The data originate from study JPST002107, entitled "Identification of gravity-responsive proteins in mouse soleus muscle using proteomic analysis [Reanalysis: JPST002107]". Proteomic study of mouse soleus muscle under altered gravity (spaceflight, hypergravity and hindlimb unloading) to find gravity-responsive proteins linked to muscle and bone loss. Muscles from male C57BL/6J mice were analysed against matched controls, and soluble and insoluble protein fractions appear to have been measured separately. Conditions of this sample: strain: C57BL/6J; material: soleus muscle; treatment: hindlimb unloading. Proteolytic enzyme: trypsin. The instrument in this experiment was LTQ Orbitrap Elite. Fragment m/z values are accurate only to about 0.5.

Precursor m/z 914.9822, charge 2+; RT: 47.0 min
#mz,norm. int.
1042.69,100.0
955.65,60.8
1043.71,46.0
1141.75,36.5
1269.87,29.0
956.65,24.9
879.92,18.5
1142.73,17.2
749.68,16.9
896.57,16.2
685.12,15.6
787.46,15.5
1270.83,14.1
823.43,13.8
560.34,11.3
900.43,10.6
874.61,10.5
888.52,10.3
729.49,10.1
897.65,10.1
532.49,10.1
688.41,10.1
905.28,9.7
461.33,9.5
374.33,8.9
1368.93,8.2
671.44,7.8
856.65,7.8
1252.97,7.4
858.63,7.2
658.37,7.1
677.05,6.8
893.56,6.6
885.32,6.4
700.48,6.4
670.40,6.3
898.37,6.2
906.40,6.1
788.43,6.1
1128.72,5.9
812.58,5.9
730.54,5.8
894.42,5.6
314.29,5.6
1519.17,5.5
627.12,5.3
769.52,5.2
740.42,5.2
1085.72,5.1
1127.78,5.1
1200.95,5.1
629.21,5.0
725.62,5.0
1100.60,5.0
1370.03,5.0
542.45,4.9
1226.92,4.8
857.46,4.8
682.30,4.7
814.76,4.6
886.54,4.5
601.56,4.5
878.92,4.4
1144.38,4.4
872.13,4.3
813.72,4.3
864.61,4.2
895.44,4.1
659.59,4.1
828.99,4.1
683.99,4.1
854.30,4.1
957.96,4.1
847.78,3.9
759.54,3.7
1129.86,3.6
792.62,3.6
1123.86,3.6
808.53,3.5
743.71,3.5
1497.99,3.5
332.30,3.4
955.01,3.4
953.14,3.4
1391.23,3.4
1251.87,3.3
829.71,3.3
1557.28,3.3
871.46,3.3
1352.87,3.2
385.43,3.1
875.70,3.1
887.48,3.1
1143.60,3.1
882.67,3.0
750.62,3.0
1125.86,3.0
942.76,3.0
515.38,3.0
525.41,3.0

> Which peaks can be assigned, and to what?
{"601.56": "y5", "729.49": "y7", "858.63": "y8", "955.65": "y9", "1042.69": "y10", "1141.75": "y11", "1269.87": "y12", "1368.93": "y13", "685.12": "y13 2+", "1497.99": "y14", "749.68": "y14 2+", "823.43": "y15 2+", "332.30": "b3", "461.33": "b4", "560.34": "b5", "688.41": "b6", "787.46": "b7", "874.61": "b8", "1100.60": "b10", "385.43": "y3-NH3", "1251.87": "y12-H2O", "314.29": "b3-H2O", "542.45": "b5-H2O", "670.40": "b6-H2O", "671.44": "b6-NH3", "769.52": "b7-H2O", "532.49": "a5", "759.54": "a7", "730.54": "y7 13C", "788.43": "b7 13C", "875.70": "b8 13C", "956.65": "y9 13C", "1043.71": "y10 13C", "1142.73": "y11 13C", "1270.83": "y12 13C", "1370.03": "y13 13C"}

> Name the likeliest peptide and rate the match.
1) SPFEVQVSPEAGAQKVR (almost certain, 99%)

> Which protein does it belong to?
Filamin-C (Flnc, Q8VHX6), residues 560 to 576.

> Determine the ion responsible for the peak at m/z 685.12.
The ion observed at m/z 685.12 is y13 2+. It represents the last 13 residues (VQVSPEAGAQKVR), charge 2+.